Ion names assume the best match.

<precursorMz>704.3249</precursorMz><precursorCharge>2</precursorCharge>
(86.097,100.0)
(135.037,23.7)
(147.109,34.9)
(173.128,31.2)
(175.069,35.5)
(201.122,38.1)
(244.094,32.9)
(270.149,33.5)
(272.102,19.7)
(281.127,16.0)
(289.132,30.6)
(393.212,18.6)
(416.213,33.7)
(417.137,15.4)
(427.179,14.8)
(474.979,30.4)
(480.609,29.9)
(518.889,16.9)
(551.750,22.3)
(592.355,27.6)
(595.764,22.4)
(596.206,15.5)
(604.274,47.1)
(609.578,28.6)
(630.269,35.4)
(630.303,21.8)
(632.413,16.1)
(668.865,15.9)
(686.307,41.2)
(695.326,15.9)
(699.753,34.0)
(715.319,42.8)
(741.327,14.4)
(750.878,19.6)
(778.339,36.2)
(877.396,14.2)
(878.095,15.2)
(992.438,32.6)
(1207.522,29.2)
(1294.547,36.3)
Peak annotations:
778.339: y6
877.396: y7 +V
992.438: y8 +D
1207.522: y10 +SQ
604.274: y10^2
1294.547: y11 +S
201.122: b2 +IS
416.213: b4 +SQ
630.303: b6 +DV
289.132: y2-18
551.750: y9-18^2
595.764: y10-17^2
270.149: b3-18
173.128: a2
695.326: p-18^2
175.069: internal SS
244.094: internal QD
86.097: immonium L/I
Suggested sequence: ISSQDVDENIC(cam)K
P(correct): 0.90
Chemical formula: C56H94N16O24S | Monoisotopic mass: 1406.6348 Da | Matched intensity: 54% | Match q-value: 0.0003 | Order not shown by the fragments: S3-Q4, D7-K12

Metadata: Species of origin: Morus alba. Sample conditions: material: suspension culture cells; extract: total protein, phenol extraction, tryptic digest; treatment: control (unelicited); time: 72 h. The peptides come from proteins digested with trypsin. Instrument and fragmentation method: 6550 iFunnel Q-TOF LC/MS, CID.